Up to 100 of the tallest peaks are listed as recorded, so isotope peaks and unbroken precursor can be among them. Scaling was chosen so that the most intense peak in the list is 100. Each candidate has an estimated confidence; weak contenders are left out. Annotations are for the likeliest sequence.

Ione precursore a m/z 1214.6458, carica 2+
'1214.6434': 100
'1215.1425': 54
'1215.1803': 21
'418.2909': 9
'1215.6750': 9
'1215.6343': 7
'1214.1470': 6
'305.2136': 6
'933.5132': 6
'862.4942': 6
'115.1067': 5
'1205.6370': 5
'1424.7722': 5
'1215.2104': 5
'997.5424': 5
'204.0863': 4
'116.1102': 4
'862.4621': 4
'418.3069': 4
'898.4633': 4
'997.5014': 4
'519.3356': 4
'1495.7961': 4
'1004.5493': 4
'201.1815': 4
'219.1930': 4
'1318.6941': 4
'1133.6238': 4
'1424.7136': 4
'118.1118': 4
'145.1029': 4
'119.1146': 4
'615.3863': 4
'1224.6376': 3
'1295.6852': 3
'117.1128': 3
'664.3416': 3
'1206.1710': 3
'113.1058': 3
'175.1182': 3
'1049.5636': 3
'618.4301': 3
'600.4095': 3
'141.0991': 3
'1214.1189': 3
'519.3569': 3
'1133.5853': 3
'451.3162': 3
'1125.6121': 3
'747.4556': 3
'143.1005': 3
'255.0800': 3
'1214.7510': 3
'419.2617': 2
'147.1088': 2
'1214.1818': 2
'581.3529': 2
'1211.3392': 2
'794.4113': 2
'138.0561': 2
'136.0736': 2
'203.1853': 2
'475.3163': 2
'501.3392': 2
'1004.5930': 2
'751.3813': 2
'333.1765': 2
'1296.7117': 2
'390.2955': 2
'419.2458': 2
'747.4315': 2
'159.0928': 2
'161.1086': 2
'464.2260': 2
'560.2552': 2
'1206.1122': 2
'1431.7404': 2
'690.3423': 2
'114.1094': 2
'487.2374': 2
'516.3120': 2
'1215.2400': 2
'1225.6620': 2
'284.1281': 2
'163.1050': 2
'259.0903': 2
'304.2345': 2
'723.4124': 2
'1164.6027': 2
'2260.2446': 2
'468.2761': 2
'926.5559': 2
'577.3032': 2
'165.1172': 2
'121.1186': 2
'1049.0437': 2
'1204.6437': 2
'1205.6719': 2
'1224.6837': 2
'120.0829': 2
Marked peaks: b1 = 418.29, whole tag = 305.21, b6 = 933.51, b5 = 862.49, reporter = 115.11, precursor-H2O++ = 1205.64, reporter = 116.11, y9 = 997.50, b2 = 519.34, b7 = 1004.55, b10 = 1318.69, y13 = 1424.71, reporter = 118.11, reporter = 119.11, y11 = 1224.64, y12 = 1295.69, reporter = 117.11, y6 = 664.34, reporter = 113.11, y1 = 175.12, b3-H2O = 600.41, b8 = 1133.59, b4 = 747.46, b2-H2O = 501.34, y7 = 751.38, a1 = 390.30, y4 = 464.23, precursor-NH3++ = 1206.11, reporter = 114.11, y5 = 577.30, reporter = 121.12, b9 = 1204.64
Shortlist:
1) (+304.21)-LTVEDAAEANIVFSSLMGTR [near certain]
Modifications: an iTRAQ 8-plex tag on the N-terminus; Elemental formula: C98[13C]7H174N27[15N]O35S; Calculated mass: 2427.2622 Da; Cleavages seen: 15 of 19; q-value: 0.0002; Order not fixed by the main ion series: V3-E4, V12-F13, M17-T19

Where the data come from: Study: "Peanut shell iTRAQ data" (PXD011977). The biological material was derived from Arachis hypogaea. Digestion was done with trypsin. Measurements were performed with TripleTOF 5600 as the instrument.